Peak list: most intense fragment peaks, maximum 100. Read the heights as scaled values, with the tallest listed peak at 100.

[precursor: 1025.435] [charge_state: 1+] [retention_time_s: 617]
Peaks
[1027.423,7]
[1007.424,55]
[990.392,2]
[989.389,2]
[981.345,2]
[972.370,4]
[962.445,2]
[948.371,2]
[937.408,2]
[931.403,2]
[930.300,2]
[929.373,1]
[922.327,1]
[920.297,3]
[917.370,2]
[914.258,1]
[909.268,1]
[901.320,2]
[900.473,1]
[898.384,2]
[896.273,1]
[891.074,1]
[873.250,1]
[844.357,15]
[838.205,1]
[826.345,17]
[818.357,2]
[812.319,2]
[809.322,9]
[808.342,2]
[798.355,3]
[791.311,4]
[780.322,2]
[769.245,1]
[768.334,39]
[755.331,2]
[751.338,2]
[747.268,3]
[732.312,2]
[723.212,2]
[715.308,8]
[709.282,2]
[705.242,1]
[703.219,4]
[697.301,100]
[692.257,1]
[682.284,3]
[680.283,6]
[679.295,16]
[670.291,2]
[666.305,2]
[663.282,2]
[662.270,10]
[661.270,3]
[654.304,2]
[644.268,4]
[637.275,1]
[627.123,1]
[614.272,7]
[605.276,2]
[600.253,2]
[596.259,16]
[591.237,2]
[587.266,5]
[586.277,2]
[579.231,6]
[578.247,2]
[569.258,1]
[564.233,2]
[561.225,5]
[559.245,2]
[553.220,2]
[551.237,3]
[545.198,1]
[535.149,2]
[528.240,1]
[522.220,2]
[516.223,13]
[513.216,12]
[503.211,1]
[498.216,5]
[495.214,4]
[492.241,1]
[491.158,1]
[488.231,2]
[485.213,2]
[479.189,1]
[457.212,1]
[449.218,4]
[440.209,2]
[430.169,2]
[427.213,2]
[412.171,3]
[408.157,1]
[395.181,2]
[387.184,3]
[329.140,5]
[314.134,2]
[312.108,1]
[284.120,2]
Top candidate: QEAPSTTEY
Confidence in the match: 95%
Mods: none
Molecular formula: C43H64N10O19
Explained intensity: 61%
Bond coverage: 7 of 8
Precursor neutral mass: 1024.428 Da
Annotated peaks: y_6 (697.301); precursor-H2O (1007.424); y_7 (768.334); b_8-H2O (826.345); y_6-H2O (679.295); b_6-H2O (596.259); b_8 (844.357); int PSTTE (516.223); b_5 (513.216); b_7 (715.308); b_6 (614.272); b_3 (329.140); b_5-H2O (495.214); int PSTT (387.184); y_3 (412.171); y_5 (600.253); a_6 (586.277)

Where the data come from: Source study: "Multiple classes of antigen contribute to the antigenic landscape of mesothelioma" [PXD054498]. Sample: Homo sapiens. The study maps the HLA class I immunopeptidome of mesothelioma to find candidate vaccine antigens such as cancer-testis antigens, endogenous retrovirus peptides and modified peptides. This deposit holds four pleural effusion cell samples, one per patient with epithelioid mesothelioma, each analysed once; there is no control group. Experimental condition: material: pleural effusion cells; clinical group: epithelioid malignant pleural mesothelioma; extract: HLA class I peptides (W6/32 immunoprecipitation). Enzyme field: none; sample not digested. Spectra from Bruker Daltonics timsTOF series.